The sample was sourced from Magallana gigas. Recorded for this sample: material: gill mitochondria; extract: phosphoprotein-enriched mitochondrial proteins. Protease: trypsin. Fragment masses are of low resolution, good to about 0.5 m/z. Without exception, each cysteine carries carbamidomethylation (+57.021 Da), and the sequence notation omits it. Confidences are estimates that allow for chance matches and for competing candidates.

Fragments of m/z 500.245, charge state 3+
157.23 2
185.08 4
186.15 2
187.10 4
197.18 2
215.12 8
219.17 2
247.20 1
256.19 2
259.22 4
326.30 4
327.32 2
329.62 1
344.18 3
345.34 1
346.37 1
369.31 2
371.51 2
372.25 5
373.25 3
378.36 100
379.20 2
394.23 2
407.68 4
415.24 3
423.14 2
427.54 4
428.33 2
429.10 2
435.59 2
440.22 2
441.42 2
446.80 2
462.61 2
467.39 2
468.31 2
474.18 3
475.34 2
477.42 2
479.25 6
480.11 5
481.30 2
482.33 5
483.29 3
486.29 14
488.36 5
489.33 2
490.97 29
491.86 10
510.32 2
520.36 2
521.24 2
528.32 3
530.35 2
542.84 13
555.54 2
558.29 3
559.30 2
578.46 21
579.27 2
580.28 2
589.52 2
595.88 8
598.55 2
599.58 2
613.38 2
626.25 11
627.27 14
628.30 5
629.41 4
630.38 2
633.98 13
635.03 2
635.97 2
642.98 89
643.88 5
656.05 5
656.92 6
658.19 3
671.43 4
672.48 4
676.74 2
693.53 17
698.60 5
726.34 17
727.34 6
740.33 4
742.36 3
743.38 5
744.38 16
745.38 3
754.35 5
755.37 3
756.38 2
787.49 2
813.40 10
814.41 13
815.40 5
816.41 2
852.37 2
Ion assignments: y5 at 658.19, y6^2 +P at 378.36, y8^2 +TD at 486.29, y9^2 +L at 542.84, y10^2 +A at 578.46, y11^2 +E at 642.98, y12^2 +T at 693.53, b2 +LT at 215.12, b3 +E at 344.18, b4 +A at 415.24, b5 +L at 528.32, b7 +TD at 744.38, y11-H2O^2 at 633.98, b7-H2O at 726.34, a2 at 187.10, b7-H2O 13C at 727.34, b7 13C at 745.38
Potential peptides:
- LTEALTDPHVCDK: 0.99
Mods: only the fixed ones
Matched intensity: 52%
Bond coverage: 7 of 12
Measured neutral mass: 1497.713 Da
Stretches of unproven order: T6-D7, H9-K13